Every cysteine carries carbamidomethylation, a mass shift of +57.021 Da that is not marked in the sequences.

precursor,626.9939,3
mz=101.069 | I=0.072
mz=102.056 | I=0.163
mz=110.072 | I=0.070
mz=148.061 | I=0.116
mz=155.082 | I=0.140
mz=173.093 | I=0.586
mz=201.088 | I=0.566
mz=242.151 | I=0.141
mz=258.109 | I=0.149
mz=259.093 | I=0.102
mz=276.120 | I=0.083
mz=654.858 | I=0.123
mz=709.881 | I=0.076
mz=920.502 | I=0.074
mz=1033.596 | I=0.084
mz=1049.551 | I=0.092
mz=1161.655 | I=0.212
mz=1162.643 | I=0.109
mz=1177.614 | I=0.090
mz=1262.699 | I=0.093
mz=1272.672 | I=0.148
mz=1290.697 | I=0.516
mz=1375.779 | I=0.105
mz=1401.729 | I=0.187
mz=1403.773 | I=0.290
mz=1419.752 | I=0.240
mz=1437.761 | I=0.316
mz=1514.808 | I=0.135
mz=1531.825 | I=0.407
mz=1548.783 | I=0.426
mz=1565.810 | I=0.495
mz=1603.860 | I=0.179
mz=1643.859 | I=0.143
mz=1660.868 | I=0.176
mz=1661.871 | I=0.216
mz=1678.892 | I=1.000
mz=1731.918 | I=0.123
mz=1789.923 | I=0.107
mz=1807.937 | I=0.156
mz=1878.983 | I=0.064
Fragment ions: 102.056 Imm-E, 110.072 Imm-H, 148.061 y1, 173.093 a2, 201.088 b2, 242.151 int LQ, 258.109 y2-18, 259.093 y2-17, 276.120 y2, 654.858 y11^2+, 1162.643 y9-18, 1290.697 y11-18, 1437.761 y12, 1548.783 y13-17, 1565.810 y13, 1603.860 b14, 1660.868 y14-18, 1661.871 y14-17, 1678.892 y14, 1731.918 b15, 1789.923 y15-18, 1807.937 y15, 1878.983 parent
Match: AELQEGARQKLHELQE (probable)
Theoretical neutral mass: 1877.9595 Da | Mass error: +0.2 ppm | Bonds covered: 7 of 15 | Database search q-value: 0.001 | Protein match: Apolipoprotein A-I (APOA1, P02647) | Residues whose order the peaks leave open: G6-L14

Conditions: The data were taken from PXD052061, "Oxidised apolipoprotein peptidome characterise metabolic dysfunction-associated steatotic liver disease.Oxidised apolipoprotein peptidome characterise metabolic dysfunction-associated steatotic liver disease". The sample analysed here came from Homo sapiens. The sample: material: serum. The analysis was done without digesting the sample with a protease. Instrument of acquisition: Q Exactive.